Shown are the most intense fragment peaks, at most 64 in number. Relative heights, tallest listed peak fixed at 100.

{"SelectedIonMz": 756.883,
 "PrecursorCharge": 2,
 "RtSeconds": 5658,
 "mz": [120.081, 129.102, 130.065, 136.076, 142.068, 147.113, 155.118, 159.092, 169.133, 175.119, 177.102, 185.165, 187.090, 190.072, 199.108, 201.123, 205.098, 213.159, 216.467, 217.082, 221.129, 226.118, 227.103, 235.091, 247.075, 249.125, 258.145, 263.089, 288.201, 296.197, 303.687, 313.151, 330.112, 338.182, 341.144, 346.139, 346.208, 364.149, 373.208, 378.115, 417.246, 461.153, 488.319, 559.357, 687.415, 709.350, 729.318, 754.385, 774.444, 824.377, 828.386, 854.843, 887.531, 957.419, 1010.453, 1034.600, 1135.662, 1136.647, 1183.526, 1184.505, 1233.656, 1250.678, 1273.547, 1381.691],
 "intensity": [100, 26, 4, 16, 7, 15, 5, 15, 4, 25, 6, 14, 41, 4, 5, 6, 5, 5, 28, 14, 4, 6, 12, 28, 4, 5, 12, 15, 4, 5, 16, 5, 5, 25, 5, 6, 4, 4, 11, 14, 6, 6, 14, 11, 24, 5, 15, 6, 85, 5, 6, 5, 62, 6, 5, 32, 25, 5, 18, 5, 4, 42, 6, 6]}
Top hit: MMDTFLSQASLIR
Confidence: firm
PTMs: none | Molecular formula: C65H109N17O20S2 | Theoretical neutral mass: 1511.7476 Da | Intensity explained: 54% | Bond coverage: 10 of 12 | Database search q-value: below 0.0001
Fragment ions: imm(F) (120.081), y7 (774.444), y8 (887.531), y11 (1250.678), y9 (1034.600), a2 (235.091), y1 (175.119), y6 (687.415), b2 (263.089), b3 (378.115), int DT (217.082), y4 (488.319), y5 (559.357), int DTF-H2O (346.139), b4-H2O (461.153), int LS (201.123), int TF (249.125), y2 (288.201), int DTF (364.149), y11-NH3 (1233.656), int TF-CO (221.129), int MD (247.075)

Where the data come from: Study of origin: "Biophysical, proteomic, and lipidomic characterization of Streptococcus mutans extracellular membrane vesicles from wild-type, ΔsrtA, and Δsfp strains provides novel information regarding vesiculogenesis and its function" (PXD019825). Source species: Streptococcus mutans serotype C. Sample details: material: cytoplasmic membrane; medium: Terleckyj defined medium; genotype: wild type. The proteins underwent trypsin digestion. Acquisition was done on Q Exactive HF.